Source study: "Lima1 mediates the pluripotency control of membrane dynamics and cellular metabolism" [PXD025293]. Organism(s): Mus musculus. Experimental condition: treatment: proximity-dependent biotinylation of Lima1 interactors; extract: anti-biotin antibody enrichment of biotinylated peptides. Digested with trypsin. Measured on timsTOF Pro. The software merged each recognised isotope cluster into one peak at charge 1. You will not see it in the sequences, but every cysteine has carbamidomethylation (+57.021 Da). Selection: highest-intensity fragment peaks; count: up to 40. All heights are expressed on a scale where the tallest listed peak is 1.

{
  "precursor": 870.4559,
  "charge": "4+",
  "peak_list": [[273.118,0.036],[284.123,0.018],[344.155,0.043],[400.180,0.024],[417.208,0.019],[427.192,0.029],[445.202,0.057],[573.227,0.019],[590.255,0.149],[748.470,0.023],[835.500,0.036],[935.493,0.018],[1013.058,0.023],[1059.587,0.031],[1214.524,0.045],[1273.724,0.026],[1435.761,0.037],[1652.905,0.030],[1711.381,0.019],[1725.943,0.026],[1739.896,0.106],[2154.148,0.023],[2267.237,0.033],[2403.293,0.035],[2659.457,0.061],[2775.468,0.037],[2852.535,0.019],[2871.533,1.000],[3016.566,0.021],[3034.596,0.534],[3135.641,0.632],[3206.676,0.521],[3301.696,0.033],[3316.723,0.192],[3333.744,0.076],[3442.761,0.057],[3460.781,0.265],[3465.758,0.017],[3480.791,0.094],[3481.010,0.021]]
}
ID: GSQATYPDALAHLETSLAHLETLSHSFILSLR
Chance of being right: 90%
Modifications: none
Chemical formula: C155H244N42O49
Calculated mass: 3477.7892 Da
Error: +1.5 ppm
Intensity explained: 82%
Bond coverage: 14 of 31
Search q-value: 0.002
Observed mass: 3477.794 Da
Order taken from the database: S2-Q3, P7-D8, A9-H12, T15-A18, H19-E21, T22-L23, S24-H25, F27-R32
Peak annotations:
b3	273.118
int. PDA	284.123
b4	344.155
a5	417.208
b5-H2O	427.192
b5	445.202
b6-H2O	590.255
y6	748.470
y7	835.500
y18^2	1013.058
y9	1059.587
y11	1273.724
y14	1652.905
y31^2	1711.381
p^2	1739.896
y19	2154.148
y20	2267.237
y24	2659.457
y26	2871.533
y27-H2O	3016.566
y27	3034.596
y28	3135.641
y29	3206.676
y30-H2O	3316.723